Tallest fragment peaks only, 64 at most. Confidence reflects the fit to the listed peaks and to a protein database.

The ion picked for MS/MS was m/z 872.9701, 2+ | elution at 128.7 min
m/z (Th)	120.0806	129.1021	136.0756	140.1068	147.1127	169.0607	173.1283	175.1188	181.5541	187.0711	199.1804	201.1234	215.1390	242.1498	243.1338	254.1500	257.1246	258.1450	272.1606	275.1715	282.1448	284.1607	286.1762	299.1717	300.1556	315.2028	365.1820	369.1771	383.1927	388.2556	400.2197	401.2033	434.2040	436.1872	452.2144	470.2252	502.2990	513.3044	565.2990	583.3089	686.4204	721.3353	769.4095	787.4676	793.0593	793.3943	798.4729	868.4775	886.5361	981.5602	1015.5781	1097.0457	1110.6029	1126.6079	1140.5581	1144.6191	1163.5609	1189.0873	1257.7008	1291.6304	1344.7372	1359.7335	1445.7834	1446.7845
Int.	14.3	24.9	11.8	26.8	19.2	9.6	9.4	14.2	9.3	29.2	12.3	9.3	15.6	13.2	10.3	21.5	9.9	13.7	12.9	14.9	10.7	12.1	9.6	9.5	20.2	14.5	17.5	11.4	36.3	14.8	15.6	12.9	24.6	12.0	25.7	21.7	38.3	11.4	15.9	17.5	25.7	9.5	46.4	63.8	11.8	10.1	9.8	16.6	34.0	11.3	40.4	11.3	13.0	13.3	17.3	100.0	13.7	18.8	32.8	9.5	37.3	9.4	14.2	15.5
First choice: EGLTSIEEVTK[Propionyl]NLQK (0.90)
Modifications: propionylation on K11; Mass error: +0.1 ppm; Bond coverage: 13 of 14; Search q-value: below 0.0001; Precursor neutral mass: 1743.926 Da; Residues whose order the peaks leave open: E1-G2
Marked peaks: 129.1021 (y1-H2O), 147.1127 (y1), 169.0607 (b2-H2O), 173.1283 (internal SI-CO), 187.0711 (b2), 201.1234 (internal SI), 215.1390 (internal LT), 242.1498 (internal LQ), 243.1338 (internal IE), 258.1450 (y2-NH3), 272.1606 (a3), 275.1715 (y2), 282.1448 (b3-H2O), 286.1762 (internal TK[Propionyl]), 299.1717 (internal K[Propionyl]N), 300.1556 (b3), 383.1927 (b4-H2O), 388.2556 (y3), 400.2197 (internal TK[Propionyl]N), 401.2033 (b4), 470.2252 (b5-H2O), 502.2990 (y4), 513.3044 (internal TK[Propionyl]NL), 583.3089 (b6-H2O), 686.4204 (y5), 787.4676 (y6), 886.5361 (y7), 1015.5781 (y8), 1126.6079 (y9-H2O), 1144.6191 (y9), 1257.7008 (y10), 1344.7372 (y11), 1445.7834 (y12), 1446.7845 (y12 isotope)

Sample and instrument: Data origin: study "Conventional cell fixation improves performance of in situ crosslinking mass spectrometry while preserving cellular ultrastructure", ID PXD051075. Species listed for the study: Escherichia coli and Homo sapiens. The digestion used trypsin. Precursors were fragmented using HCD; instrument: Orbitrap Eclipse.